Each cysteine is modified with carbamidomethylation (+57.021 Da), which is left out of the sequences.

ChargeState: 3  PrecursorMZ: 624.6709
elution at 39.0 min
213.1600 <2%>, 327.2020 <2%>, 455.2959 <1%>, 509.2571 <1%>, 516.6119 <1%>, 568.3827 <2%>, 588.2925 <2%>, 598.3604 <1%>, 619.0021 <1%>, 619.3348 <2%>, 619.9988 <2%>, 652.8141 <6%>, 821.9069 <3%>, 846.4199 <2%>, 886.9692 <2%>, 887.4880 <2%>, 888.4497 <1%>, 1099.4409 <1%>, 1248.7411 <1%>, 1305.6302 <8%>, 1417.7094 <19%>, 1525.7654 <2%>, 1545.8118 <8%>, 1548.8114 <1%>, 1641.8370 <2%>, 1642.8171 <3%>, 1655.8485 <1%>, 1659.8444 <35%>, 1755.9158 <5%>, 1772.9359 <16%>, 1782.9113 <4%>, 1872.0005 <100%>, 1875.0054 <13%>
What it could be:
1. VLNKIEQIVREEMDR | highly likely
Theoretical neutral mass: 1870.9935 Da; Explained intensity: 83%; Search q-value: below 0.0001; Protein match: Proline--tRNA ligase (proS, B8GWT1); Order not fixed by the main ion series: Q7-R15
Fragment matches: b2 = 213.1600, b3 = 327.2020, b4 = 455.2959, b5 = 568.3827, y9^2 = 588.2925, prec-17^3 = 619.0021, prec-17^3 M+1 = 619.3348, y10^2 = 652.8141, y13-17^2 = 821.9069, y14^2 = 886.9692, y11 = 1417.7094, y12 = 1545.8118, y13-18 = 1641.8370, y13-17 = 1642.8171, y13 = 1659.8444, y14-17 = 1755.9158, y14 = 1772.9359, prec = 1872.0005

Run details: The material is from Caulobacter vibrioides NA1000. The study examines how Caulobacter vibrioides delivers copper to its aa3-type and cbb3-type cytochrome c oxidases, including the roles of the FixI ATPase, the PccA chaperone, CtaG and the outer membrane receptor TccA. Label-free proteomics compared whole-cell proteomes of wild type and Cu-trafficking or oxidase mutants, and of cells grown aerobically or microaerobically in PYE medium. Conditions of this sample: strain: NA1000; material: whole cells. The enzyme used for digestion was trypsin. The measurements were made on timsTOF Pro.